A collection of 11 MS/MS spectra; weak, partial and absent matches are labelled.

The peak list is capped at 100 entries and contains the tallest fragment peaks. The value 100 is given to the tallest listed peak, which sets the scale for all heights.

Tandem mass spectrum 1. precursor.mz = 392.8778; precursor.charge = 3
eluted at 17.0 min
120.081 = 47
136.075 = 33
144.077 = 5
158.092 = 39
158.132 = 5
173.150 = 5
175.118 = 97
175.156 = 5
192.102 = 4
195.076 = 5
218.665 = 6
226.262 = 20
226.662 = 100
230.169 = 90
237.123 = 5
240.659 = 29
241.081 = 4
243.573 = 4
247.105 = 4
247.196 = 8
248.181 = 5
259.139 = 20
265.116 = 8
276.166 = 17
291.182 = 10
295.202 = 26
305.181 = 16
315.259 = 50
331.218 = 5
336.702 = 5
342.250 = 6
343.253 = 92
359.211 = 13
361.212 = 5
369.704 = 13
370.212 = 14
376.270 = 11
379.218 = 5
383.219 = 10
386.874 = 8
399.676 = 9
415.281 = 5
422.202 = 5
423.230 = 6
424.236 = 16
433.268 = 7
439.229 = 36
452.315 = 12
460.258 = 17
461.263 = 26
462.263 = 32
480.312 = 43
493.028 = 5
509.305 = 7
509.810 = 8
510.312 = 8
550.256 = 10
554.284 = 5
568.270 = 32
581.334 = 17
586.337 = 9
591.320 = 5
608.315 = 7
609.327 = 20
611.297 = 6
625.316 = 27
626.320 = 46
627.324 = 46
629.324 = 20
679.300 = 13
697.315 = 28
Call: (tmt)-LHEEYTR
How sure: high
Theoretical neutral mass: 1175.6138 Da
Matched intensity: 51%
Backbone bonds with an ion: 6 of 6
Species: Homo sapiens
Ion assignments: 136.075 is immonium Y, 158.092 is y1-NH3, 175.118 is y1, 230.169 is whole tag, 237.123 is int. YT-CO, 240.659 is b2++, 247.105 is int. YT-H2O, 259.139 is y2-NH3, 265.116 is int. YT, 276.166 is y2, 305.181 is b3++, 315.259 is a1, 343.253 is b1, 369.704 is b4++, 386.874 is p-H2O+++, 422.202 is y3-NH3, 439.229 is y3, 452.315 is a2, 480.312 is b2, 550.256 is y4-H2O, 568.270 is y4, 679.300 is y5-H2O, 697.315 is y5

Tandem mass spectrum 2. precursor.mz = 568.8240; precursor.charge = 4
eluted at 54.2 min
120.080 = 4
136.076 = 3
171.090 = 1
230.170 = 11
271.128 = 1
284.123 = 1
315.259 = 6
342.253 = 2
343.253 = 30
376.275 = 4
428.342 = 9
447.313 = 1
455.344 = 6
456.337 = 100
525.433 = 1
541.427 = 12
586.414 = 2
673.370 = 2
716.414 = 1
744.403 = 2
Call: (tmt)-DLSAGAVSAVQC(cam)IANPIK(tmt)
How sure: low
Ion assignments: 230.170 is whole tag, 376.275 is y1, 586.414 is y3, 673.370 is b5, 716.414 is a6, 744.403 is b6

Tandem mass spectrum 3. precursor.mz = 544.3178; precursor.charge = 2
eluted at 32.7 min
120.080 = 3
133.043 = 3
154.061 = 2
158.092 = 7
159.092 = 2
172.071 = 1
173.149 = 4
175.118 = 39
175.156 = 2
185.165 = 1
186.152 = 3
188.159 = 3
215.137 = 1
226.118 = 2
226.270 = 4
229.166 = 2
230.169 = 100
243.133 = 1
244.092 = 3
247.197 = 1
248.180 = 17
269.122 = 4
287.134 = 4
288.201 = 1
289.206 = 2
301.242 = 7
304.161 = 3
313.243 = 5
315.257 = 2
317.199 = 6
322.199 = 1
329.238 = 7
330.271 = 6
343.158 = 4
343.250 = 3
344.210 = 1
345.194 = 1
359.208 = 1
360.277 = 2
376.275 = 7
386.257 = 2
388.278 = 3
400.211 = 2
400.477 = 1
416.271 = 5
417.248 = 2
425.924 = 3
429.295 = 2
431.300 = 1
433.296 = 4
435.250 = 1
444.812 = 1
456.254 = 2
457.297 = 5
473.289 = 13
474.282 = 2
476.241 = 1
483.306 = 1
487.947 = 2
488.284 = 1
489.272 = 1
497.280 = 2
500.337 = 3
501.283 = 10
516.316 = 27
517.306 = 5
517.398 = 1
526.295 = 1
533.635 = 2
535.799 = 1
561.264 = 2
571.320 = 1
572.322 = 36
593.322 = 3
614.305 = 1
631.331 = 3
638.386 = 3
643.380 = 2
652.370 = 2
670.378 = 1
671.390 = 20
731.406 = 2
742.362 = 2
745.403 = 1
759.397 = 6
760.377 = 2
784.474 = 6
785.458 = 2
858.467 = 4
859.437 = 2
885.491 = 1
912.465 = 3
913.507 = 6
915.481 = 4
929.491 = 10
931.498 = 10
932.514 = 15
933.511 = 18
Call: (tmt)-VQDVIER
How sure: high
Theoretical neutral mass: 1086.6236 Da
Matched intensity: 51%
Backbone bonds with an ion: 6 of 6
Species: Homo sapiens
Ion assignments: 158.092 is y1-NH3, 175.118 is y1, 230.169 is whole tag, 287.134 is y2-NH3, 301.242 is a1, 304.161 is y2, 329.238 is b1, 343.158 is int. QDV, 417.248 is y3, 457.297 is b2, 516.316 is y4, 535.799 is p-NH3++, 572.322 is b3, 671.390 is b4, 759.397 is y6, 784.474 is b5

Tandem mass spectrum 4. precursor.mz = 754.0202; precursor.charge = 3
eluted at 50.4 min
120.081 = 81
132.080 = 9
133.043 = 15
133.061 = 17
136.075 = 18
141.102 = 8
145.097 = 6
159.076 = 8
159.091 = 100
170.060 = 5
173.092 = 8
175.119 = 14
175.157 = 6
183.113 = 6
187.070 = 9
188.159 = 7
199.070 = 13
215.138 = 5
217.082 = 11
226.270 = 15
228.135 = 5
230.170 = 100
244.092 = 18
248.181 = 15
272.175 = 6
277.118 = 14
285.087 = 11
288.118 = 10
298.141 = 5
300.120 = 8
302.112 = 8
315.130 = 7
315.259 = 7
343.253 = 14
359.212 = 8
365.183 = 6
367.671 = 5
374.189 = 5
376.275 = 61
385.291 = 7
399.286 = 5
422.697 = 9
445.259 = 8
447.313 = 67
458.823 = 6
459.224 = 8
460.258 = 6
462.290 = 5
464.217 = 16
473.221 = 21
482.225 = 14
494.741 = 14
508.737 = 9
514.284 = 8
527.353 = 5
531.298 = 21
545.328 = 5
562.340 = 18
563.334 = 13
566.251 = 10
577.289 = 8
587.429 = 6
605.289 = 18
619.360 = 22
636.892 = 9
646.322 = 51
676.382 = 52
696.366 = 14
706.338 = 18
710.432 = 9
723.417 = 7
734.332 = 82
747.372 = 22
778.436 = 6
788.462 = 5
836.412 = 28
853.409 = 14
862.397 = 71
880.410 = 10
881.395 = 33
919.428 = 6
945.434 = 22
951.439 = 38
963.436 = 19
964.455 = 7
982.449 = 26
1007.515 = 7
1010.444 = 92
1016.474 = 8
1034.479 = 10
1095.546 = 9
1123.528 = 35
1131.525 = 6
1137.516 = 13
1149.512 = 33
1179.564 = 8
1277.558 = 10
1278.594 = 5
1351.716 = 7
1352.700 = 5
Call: (tmt)-GTGC(cam)EFELWDC(cam)GGDAK(tmt)
How sure: high
Theoretical neutral mass: 2259.0342 Da
Matched intensity: 54%
Backbone bonds with an ion: 13 of 15
Species: Homo sapiens
Ion assignments: 120.081 is immonium F, 133.043 is immonium C(cam), 159.076 is int. TG, 159.091 is immonium W, 187.070 is int. DA, 230.170 is whole tag, 244.092 is int. GDA, 277.118 is int. EF, 302.112 is int. WD, 376.275 is y1, 445.259 is b3, 447.313 is y2, 562.340 is y3, 605.289 is b4, 619.360 is y4, 676.382 is y5, 706.338 is a5, 734.332 is b5, 836.412 is y6, 853.409 is a6, 881.395 is b6, 951.439 is y7, 982.449 is a7, 1010.444 is b7, 1123.528 is b8, 1137.516 is y8

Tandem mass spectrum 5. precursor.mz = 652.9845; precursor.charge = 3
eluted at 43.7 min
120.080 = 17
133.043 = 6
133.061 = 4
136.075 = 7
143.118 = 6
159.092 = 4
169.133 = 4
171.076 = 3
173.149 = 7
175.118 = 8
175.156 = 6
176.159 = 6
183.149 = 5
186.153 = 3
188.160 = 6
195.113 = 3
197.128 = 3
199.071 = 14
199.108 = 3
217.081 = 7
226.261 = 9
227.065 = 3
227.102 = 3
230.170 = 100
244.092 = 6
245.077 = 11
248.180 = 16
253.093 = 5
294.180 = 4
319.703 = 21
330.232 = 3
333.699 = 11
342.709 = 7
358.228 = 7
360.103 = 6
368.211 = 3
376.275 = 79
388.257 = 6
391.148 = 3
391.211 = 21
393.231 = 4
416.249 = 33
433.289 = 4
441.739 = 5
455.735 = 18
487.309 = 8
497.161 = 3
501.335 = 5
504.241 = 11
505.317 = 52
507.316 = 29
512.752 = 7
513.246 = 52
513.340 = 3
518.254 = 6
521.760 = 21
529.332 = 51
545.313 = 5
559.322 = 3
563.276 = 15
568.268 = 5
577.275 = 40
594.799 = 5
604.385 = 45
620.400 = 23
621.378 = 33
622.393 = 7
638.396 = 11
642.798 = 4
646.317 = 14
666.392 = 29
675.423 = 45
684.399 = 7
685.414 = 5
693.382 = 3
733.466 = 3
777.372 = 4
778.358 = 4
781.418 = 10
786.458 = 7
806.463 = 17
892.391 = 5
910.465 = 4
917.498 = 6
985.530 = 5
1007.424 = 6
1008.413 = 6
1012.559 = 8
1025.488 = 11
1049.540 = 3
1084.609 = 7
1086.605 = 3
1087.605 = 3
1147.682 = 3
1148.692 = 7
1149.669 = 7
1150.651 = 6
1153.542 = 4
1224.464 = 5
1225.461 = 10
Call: (tmt)-QC(cam)QMDDC(cam)GILMK(tmt)
How sure: fairly high
Theoretical neutral mass: 1955.9343 Da
Matched intensity: 23%
Backbone bonds with an ion: 8 of 11
Species: Homo sapiens
Ion assignments: 133.043 is immonium C(cam), 230.170 is whole tag, 330.232 is a1, 358.228 is b1, 376.275 is y1, 507.316 is y2, 518.254 is b2, 620.400 is y3, 646.317 is b3, 892.391 is b5, 1224.464 is b8

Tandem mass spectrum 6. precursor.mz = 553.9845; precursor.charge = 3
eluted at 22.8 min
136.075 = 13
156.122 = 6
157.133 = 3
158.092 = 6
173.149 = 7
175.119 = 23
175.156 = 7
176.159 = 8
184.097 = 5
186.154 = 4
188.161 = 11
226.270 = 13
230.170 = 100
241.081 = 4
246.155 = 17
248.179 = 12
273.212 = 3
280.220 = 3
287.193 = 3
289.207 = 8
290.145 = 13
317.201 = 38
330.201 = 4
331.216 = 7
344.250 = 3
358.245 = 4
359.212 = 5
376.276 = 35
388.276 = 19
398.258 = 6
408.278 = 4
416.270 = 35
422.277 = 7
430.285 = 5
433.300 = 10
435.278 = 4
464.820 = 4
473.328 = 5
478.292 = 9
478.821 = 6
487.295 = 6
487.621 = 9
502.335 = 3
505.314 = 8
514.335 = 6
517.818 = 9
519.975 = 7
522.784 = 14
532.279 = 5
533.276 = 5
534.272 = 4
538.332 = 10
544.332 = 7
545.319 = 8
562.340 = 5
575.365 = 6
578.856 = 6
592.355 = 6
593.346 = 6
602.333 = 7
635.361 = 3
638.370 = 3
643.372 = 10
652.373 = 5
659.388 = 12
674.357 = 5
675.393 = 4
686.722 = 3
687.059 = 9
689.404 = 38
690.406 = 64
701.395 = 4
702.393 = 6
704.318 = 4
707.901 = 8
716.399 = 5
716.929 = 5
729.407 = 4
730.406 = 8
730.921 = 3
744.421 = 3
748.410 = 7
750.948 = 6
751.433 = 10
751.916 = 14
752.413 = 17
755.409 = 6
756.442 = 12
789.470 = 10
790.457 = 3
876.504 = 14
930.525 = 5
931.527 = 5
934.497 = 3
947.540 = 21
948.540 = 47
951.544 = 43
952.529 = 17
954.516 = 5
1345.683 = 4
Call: (tmt)-K(tmt)QQLAEEEAR
How sure: fairly high
Theoretical neutral mass: 1658.9357 Da
Matched intensity: 18%
Backbone bonds with an ion: 8 of 9
Species: Homo sapiens
Ion assignments: 158.092 is y1-NH3, 175.119 is y1, 230.170 is whole tag, 246.155 is y2, 358.245 is b2++, 422.277 is b3++, 478.821 is b4++, 514.335 is b5++, 578.856 is b6++, 643.372 is b7++, 704.318 is y6, 707.901 is b8++

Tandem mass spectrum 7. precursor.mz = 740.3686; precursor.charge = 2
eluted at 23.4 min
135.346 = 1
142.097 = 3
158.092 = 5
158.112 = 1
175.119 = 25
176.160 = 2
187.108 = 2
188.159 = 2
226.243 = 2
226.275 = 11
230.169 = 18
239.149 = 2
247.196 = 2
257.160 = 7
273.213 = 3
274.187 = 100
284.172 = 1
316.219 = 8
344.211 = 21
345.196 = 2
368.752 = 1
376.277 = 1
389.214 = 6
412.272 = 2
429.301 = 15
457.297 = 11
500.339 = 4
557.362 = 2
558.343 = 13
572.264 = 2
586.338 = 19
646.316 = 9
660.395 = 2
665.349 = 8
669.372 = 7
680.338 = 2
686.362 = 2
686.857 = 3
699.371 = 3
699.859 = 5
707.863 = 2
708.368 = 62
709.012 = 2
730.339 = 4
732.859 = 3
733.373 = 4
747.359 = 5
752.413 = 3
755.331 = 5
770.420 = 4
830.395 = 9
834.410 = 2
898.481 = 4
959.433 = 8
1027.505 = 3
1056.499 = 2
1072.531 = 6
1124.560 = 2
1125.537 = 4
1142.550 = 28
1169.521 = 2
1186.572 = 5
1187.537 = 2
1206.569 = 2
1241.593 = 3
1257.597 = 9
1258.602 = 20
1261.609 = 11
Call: (tmt)-NIEM(ox)TQEDVR
How sure: high
Theoretical neutral mass: 1478.7238 Da
Matched intensity: 71%
Backbone bonds with an ion: 8 of 9
Species: Homo sapiens
Ion assignments: 158.092 is y1-NH3, 175.119 is y1, 230.169 is whole tag, 257.160 is y2-NH3, 274.187 is y2, 316.219 is a1, 344.211 is b1, 389.214 is y3, 429.301 is a2, 457.297 is b2, 558.343 is a3, 586.338 is b3, 646.316 is y5, 669.372 is b4-CH4SO, 708.368 is p-CH4SO++, 730.339 is y6-NH3, 733.373 is b4, 747.359 is y6, 770.420 is b5-CH4SO, 830.395 is y7-CH4SO, 834.410 is b5, 898.481 is b6-CH4SO, 1072.531 is y9-CH4SO, 1142.550 is b8-CH4SO, 1206.569 is b8

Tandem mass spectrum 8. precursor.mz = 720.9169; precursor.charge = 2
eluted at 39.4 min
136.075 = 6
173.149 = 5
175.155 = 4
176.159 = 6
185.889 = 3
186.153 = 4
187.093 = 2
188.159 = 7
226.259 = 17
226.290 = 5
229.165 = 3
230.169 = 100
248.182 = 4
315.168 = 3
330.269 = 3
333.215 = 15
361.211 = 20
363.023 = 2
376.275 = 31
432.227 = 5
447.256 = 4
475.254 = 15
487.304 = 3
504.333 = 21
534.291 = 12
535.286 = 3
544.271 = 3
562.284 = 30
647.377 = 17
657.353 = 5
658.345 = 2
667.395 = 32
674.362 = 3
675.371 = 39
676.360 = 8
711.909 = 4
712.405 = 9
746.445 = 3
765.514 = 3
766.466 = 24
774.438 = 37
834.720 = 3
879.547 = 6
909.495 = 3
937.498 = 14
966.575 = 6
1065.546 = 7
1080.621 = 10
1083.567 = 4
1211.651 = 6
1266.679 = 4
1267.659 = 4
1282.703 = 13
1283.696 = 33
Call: (tmt)-MNSIVYQK(tmt)
How sure: high
Theoretical neutral mass: 1439.8212 Da
Matched intensity: 75%
Backbone bonds with an ion: 7 of 7
Species: Homo sapiens
Ion assignments: 136.075 is immonium Y, 230.169 is whole tag, 315.168 is int. NSI, 333.215 is a1, 361.211 is b1, 376.275 is y1, 447.256 is a2, 475.254 is b2, 487.304 is y2-NH3, 504.333 is y2, 534.291 is a3, 544.271 is b3-H2O, 562.284 is b3, 647.377 is a4, 657.353 is b4-H2O, 658.345 is b4-NH3, 667.395 is y3, 675.371 is b4, 711.909 is p-H2O++, 712.405 is p-NH3++, 746.445 is a5, 766.466 is y4, 774.438 is b5, 879.547 is y5, 937.498 is b6, 966.575 is y6, 1065.546 is b7, 1080.621 is y7

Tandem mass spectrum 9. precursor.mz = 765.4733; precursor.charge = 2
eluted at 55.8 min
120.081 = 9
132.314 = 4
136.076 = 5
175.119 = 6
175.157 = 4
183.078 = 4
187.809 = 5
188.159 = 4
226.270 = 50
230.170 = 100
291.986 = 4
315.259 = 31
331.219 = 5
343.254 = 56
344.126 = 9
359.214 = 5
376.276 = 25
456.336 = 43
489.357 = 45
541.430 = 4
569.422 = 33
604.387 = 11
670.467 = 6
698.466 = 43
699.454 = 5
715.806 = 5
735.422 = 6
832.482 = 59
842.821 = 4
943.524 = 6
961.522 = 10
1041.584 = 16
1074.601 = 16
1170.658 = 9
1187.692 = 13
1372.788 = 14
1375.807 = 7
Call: (tmt)-IILEPMDLK(tmt)
How sure: high
Theoretical neutral mass: 1528.9304 Da
Matched intensity: 79%
Backbone bonds with an ion: 8 of 8
Species: Homo sapiens
Ion assignments: 230.170 is whole tag, 315.259 is a1, 343.254 is b1, 344.126 is int. PMD, 359.214 is y4-H2O++, 376.276 is y1, 456.336 is b2, 489.357 is y2, 541.430 is a3, 569.422 is b3, 604.387 is y3, 670.467 is a4, 698.466 is b4, 735.422 is y4, 832.482 is y5, 961.522 is y6, 1041.584 is b7, 1074.601 is y7, 1170.658 is y8-NH3, 1187.692 is y8

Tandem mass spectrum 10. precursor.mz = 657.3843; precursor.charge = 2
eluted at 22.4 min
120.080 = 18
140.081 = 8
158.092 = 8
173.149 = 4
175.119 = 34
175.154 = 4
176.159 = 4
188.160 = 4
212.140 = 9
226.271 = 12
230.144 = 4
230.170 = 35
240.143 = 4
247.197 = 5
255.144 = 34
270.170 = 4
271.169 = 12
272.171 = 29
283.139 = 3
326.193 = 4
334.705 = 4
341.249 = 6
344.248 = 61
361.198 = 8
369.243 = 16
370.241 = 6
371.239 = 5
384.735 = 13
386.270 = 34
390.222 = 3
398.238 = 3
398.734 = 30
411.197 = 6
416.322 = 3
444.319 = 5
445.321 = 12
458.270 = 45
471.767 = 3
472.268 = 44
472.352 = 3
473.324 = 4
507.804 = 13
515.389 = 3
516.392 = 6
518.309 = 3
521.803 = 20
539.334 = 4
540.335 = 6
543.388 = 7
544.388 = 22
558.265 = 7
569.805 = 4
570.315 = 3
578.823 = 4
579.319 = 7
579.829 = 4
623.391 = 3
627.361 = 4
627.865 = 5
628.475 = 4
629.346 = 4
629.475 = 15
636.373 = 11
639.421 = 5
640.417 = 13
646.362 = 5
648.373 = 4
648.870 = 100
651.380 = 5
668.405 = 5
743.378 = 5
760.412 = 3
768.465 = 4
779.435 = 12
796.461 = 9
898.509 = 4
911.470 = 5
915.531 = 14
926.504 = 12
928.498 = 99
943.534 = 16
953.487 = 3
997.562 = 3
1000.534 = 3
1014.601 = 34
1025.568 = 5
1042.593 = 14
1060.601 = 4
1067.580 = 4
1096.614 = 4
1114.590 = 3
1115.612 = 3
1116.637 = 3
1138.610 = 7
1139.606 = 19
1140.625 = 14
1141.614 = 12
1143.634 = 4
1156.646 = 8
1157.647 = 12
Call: (tmt)-RPANQFVPR
How sure: high
Theoretical neutral mass: 1312.7567 Da
Matched intensity: 57%
Backbone bonds with an ion: 7 of 8
Species: Homo sapiens
Ion assignments: 120.080 is immonium F, 158.092 is y1-NH3, 175.119 is y1, 230.170 is whole tag, 255.144 is y2-NH3, 272.171 is y2, 283.139 is int. PAN, 326.193 is b4-NH3++, 334.705 is b4++, 371.239 is y3, 386.270 is b1, 390.222 is b5-NH3++, 398.734 is b5++, 411.197 is int. PANQ, 472.268 is b6++, 518.309 is y4, 521.803 is b7++, 558.265 is int. PANQF, 629.346 is y5-NH3, 646.362 is y5, 648.373 is p-H2O++, 648.870 is p-NH3++, 651.380 is b4-NH3, 668.405 is b4, 743.378 is y6-NH3, 760.412 is y6, 768.465 is a5, 779.435 is b5-NH3, 796.461 is b5, 911.470 is y8-NH3, 915.531 is a6, 926.504 is b6-NH3, 928.498 is y8, 943.534 is b6, 1014.601 is a7, 1025.568 is b7-NH3, 1042.593 is b7

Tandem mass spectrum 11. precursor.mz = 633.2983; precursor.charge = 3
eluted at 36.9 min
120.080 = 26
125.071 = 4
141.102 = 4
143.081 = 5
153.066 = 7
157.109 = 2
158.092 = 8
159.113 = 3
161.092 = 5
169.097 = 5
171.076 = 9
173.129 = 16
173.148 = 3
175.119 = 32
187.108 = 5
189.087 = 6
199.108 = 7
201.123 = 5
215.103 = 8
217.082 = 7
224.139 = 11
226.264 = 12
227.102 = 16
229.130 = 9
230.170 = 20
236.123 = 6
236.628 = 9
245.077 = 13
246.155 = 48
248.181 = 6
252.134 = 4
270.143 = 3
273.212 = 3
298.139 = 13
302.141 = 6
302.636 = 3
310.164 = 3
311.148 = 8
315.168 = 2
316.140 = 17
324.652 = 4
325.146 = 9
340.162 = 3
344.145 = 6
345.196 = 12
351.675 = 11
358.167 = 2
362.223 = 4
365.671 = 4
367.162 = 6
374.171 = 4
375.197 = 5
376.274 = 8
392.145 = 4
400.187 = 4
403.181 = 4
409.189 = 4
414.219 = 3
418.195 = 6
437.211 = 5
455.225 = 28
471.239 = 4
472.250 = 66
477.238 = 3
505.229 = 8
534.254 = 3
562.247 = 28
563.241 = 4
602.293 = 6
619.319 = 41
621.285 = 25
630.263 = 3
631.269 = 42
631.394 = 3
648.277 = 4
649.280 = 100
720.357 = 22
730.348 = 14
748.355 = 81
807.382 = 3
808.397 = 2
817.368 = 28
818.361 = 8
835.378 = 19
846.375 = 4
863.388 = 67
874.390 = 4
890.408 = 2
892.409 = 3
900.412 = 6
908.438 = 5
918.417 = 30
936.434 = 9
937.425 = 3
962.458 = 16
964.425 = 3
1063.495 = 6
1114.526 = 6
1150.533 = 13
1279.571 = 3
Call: (tmt)-DC(cam)GSVSTVDEFPEAR
How sure: high
Theoretical neutral mass: 1896.8726 Da
Matched intensity: 80%
Backbone bonds with an ion: 14 of 14
Species: Homo sapiens
Ion assignments: 120.080 is immonium F, 157.109 is y1-H2O, 158.092 is y1-NH3, 159.113 is int. SV-CO, 161.092 is int. ST-CO, 169.097 is int. SV-H2O, 171.076 is int. ST-H2O, 173.129 is int. TV-CO, 175.119 is y1, 187.108 is int. SV, 189.087 is int. ST, 199.108 is int. PE-CO, 201.123 is int. TV, 215.103 is int. VD, 217.082 is int. DE-CO, 227.102 is int. PE, 229.130 is y2-NH3, 230.170 is whole tag, 236.628 is y4++, 245.077 is int. DE, 246.155 is y2, 298.139 is int. PEA, 310.164 is y5++, 344.145 is int. VDE, 345.196 is b1, 358.167 is y3-NH3, 374.171 is int. EFP, 375.197 is y3, 392.145 is int. DEF, 403.181 is int. STVD, 455.225 is y4-NH3, 472.250 is y4, 477.238 is a2, 505.229 is b2, 534.254 is a3, 562.247 is b3, 602.293 is y5-NH3, 619.319 is y5, 621.285 is a4, 631.269 is b4-H2O, 649.280 is b4, 720.357 is a5, 748.355 is b5, 807.382 is a6, 817.368 is b6-H2O, 835.378 is b6, 863.388 is y7, 908.438 is a7, 918.417 is b7-H2O, 936.434 is b7, 962.458 is y8, 1063.495 is y9, 1150.533 is b9, 1279.571 is b10

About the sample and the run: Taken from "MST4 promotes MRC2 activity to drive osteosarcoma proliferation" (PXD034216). Biological source: Homo sapiens. Conditions of this sample: strain: SaOS-2; material: osteosarcoma cells; tmt mix: MST4 overexpression and empty vector control, three replicates each. The proteins underwent trypsin digestion. Instrument = Orbitrap Fusion; fragmentation = HCD.